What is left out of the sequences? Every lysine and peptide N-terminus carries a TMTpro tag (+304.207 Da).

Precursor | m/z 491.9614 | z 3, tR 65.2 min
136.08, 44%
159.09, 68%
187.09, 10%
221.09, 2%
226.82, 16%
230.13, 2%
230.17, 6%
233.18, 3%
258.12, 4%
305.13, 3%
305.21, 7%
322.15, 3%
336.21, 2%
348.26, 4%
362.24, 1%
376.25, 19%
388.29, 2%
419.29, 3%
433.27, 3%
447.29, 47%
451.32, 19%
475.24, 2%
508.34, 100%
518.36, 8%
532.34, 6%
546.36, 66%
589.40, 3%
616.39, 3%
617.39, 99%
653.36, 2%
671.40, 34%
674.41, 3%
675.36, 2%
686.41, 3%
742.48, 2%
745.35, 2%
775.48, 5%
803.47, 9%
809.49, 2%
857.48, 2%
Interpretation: AAVAWYGK (firm)
PTMs: only the fixed ones; Formula: C58[13C]14H110N12[15N]4O16; Bond coverage: 7 of 7; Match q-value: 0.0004; Measured neutral mass: 1472.862 Da
Annotated peaks: y1 at 451.32; y2 at 508.34; y3 at 671.40; y3++ at 336.21; y4 at 857.48; b1 at 376.25; b2 at 447.29; b3 at 546.36; b4 at 617.39; b5 at 803.47; a1 at 348.26; a2 at 419.29; a3 at 518.36; a4 at 589.40; a5 at 775.48; int(YG) at 221.09; int(AW-CO) at 230.13; int(AW) at 258.12; Y immonium at 136.08; W immonium at 159.09; whole tag at 305.21

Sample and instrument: Enzyme: trypsin. The measurements were made on Orbitrap Fusion Lumos.